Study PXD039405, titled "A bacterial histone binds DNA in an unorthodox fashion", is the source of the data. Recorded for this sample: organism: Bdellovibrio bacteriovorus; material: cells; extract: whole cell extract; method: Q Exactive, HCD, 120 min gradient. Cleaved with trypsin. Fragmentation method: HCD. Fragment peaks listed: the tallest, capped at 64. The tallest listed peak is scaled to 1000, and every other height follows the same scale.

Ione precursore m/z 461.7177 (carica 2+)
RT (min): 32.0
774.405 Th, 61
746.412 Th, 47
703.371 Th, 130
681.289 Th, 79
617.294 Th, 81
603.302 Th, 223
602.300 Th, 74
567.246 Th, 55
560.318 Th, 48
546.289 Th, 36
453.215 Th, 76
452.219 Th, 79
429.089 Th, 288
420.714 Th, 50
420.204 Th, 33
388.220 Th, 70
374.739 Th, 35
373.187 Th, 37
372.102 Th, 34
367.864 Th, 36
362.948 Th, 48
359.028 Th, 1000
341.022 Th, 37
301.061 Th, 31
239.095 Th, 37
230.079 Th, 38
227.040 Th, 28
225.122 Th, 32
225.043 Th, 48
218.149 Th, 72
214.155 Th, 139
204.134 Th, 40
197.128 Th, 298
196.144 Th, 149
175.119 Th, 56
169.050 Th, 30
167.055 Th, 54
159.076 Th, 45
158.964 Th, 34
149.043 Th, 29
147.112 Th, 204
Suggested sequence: QINDSM(+15.99)AK, near certain
Monoisotopic mass: 921.4226 Da; Cleavages seen: 5 of 7; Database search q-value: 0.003; Observed mass: 921.421 Da; Residues whose order the peaks leave open: Q1-I2, S5-M6
Peak assignments:
y1: 147.112
a2: 214.155
y2: 218.149
b2-NH3: 225.122
y4-CH4SO: 388.220
y4: 452.219
b4-H2O: 453.215
y5: 567.246
y6-CH4SO: 617.294
y6: 681.289